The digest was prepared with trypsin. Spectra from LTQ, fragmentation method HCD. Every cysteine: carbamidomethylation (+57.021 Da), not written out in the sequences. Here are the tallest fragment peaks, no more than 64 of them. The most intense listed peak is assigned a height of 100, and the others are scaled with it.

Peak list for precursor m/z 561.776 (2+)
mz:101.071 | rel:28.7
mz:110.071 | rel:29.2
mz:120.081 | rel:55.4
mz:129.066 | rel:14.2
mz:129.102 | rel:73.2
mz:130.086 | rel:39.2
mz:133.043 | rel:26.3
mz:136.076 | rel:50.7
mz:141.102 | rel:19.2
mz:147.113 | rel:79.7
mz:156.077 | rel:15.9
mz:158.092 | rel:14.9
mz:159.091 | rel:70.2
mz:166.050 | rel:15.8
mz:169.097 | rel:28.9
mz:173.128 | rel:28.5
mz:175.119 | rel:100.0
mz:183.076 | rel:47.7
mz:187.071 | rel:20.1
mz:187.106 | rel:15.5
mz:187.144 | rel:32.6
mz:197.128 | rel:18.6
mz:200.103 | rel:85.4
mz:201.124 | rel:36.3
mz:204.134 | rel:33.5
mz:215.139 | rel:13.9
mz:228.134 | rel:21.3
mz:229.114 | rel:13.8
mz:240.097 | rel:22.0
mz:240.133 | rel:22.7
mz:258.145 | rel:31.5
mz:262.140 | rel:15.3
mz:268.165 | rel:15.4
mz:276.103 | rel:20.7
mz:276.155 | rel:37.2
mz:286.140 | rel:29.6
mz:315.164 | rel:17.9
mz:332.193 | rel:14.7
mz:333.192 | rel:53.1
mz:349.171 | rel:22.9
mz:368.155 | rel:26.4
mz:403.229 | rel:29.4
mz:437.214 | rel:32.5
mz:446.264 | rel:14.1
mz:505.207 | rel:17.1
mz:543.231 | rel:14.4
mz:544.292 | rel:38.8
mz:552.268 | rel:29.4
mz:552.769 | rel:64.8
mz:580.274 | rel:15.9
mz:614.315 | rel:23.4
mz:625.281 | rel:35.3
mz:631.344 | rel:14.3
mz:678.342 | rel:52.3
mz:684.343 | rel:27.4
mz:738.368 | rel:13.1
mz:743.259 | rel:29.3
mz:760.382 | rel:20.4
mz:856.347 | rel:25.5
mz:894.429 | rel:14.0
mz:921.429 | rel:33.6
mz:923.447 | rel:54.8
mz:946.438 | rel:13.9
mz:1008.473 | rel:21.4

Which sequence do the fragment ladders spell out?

The precursor's neutral mass is 1121.537 Da, given m/z 561.776 and charge 2+.

We read the y series from the C-terminus, starting from water plus a proton (19.018):
y1 147.113: +128.095 = K
y2 262.140: +115.027 = D
y3 349.171: +87.031 = S
y5 625.281: +276.110 = tentatively E + F, order unknown
y6 738.368: +113.087 = L/I
The whole peptide (MH+) lies 384.18 above the last y ion, matching a gap that this step does not resolve

From these steps alone: <384.18>L<276.110>SDK. L = Leu or Ile.

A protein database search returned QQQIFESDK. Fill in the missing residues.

- QQQ: calculated 384.176, observed 384.18
- FE: calculated 276.111, observed 276.110
Whole peptide: calculated 1121.535 Da, measured 1121.537.

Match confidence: 0.99
Assignments: 101.071 is a1, 120.081 is F immonium, 129.102 is y1-H2O, 130.086 is y1-NH3, 147.113 is y1, 240.097 is b2-NH3, 262.140 is y2, 349.171 is y3, 368.155 is b3-NH3, 552.769 is precursor-H2O²⁺, 625.281 is y5, 738.368 is y6